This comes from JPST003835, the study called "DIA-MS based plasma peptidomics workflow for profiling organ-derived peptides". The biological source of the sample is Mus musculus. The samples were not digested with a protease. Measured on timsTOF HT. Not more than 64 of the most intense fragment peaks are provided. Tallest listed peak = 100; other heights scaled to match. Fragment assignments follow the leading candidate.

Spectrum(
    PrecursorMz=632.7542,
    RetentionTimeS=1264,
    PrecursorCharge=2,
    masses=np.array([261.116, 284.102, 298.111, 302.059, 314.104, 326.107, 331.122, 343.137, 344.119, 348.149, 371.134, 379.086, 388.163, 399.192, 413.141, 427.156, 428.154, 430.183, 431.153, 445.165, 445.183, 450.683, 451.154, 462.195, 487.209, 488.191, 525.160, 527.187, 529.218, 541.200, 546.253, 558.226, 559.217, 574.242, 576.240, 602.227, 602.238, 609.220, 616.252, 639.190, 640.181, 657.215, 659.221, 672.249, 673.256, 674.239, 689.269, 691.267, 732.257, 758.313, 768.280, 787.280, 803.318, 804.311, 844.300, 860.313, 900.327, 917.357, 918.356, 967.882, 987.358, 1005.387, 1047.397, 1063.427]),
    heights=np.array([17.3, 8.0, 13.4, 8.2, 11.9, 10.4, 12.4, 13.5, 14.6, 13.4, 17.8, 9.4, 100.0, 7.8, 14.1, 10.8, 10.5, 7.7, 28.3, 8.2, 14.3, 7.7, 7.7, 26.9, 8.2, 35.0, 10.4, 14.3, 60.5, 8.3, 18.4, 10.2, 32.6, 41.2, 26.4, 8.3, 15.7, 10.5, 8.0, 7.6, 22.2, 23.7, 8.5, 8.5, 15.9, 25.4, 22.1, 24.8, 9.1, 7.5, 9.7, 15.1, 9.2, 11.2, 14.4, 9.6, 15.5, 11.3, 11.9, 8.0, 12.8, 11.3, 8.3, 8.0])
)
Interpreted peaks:
- y3 +SNQ, 348.149
- y4 +N, 462.195
- y5 +N, 576.240
- y6 +D, 691.267
- y8 +WW, 1063.427
- b3 +SNW, 388.163
- b4 +W, 574.242
- b5 +D, 689.269
- b6 +N, 803.318
- b7 +N, 917.357
- y3-NH3, 331.122
- y4-NH3, 445.165
- y5-H2O, 558.226
- y5-NH3, 559.217
- y6-H2O, 673.256
- y6-NH3, 674.239
- y7-NH3, 860.313
- b3-NH3, 371.134
- b5-NH3, 672.249
- b7-NH3, 900.327
- b8-NH3, 987.358
- DNN internal, 344.119
- DNNS internal, 431.153
- NWW internal, 487.209
- WWD internal, 488.191
- NWWD internal, 602.238
- b7 13C, 918.356
Hits: {"SNWWDNNSNQ": "near certain"}
Molecular formula: C53H69N17O20
Calculated monoisotopic mass: 1263.4905 Da
Cleavages seen: 6 of 9
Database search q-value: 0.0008
Neutral mass: 1263.494 Da